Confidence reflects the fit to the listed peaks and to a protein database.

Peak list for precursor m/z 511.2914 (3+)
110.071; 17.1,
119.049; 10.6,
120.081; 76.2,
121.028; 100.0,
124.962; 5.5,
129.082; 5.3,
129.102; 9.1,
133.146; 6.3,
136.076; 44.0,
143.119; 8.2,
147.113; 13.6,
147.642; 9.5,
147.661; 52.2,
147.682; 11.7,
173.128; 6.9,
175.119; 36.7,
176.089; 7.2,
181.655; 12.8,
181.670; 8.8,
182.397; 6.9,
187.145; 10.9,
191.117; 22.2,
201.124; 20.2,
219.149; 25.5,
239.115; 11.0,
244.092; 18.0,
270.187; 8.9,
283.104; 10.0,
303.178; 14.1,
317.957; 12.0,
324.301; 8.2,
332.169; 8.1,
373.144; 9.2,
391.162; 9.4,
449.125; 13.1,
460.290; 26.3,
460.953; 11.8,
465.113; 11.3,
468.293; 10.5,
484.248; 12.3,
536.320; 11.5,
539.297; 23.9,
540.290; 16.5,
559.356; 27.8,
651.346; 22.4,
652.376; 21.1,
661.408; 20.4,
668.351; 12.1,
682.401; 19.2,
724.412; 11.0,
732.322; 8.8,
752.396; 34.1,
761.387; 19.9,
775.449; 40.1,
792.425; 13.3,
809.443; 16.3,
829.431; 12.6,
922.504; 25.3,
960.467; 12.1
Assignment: RLPDGLASYVSVVR
Probability correct: 0.99
Molecular formula: C68H114N20O20 | Explained intensity: 21% | Bond coverage: 7 of 13 | Source protein: AbiEi antitoxin C-terminal domain-containing protein (Rv2827c, P71625) | Residues: 130-143 | Measured neutral mass: 1530.852 Da
Peak annotations:
175.119: y1
460.290: y4
559.356: y5
809.443: y7
270.187: b2
539.297: b5
652.376: b6
129.082: y2-NH3++
792.425: b8-H2O
136.076: Y immonium

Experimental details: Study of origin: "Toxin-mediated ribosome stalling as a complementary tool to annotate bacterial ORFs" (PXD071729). The material is from Mycobacterium tuberculosis H37Rv. Cultures induced with anhydrotetracycline 36 h, labelled with azidohomoalanine 12 h; newly synthesized proteins captured on alkyne click-chemistry resin, on-column trypsin digestion; label-free LC-MS/MS on Orbitrap Eclipse. Digestion enzyme: trypsin. Acquisition instrument: Orbitrap Eclipse.